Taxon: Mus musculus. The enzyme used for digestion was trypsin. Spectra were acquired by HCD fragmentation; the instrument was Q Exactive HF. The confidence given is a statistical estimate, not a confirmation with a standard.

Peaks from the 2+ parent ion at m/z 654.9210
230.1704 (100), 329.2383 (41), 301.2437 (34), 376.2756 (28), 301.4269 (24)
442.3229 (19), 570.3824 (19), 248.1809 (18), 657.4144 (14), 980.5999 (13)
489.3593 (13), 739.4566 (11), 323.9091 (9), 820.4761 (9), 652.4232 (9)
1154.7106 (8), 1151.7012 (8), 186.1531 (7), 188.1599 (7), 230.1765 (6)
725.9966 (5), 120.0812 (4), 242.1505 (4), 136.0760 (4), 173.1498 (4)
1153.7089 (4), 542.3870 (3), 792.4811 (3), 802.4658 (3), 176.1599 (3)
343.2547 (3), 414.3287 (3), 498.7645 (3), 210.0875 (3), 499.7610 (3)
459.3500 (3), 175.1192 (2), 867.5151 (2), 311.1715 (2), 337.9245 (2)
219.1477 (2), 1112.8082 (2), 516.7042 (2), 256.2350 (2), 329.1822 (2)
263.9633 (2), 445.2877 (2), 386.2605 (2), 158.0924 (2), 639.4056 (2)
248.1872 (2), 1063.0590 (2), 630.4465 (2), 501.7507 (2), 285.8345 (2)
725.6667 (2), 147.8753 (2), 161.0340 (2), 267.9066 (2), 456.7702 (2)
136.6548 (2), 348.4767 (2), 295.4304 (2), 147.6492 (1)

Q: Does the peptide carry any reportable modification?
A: Yes, the peptide carries a TMT 6/10/11-plex tag on the N-terminus and a TMT 6/10/11-plex tag on K7.

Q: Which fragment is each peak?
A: 376.2756: y1, 489.3593: y2, 652.4232: y3, 739.4566: y4, 867.5151: y5, 980.5999: y6, 329.2383: b1, 442.3229: b2, 570.3824: b3, 657.4144: b4, 820.4761: b5, 639.4056: b4-H2O, 802.4658: b5-H2O, 301.2437: a1, 414.3287: a2, 542.3870: a3, 792.4811: a5, 242.1505: LQ internal, 311.1715: LQS-H2O internal, 329.1822: LQS internal, 136.0760: immonium Y, 230.1704: tag ion

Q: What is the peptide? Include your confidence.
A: [+229.1629]-VLQSYLK[+229.1629] 99%

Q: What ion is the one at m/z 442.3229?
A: Assignment for m/z 442.3229: b2, i.e. the first 2 residues (VL), charge 1+.

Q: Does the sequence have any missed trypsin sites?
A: No missed cleavages.

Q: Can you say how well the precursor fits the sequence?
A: Expected m/z 654.9182; deviation +4.3 ppm.

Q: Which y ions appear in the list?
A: y1, y2, y3, y4, y5 and y6.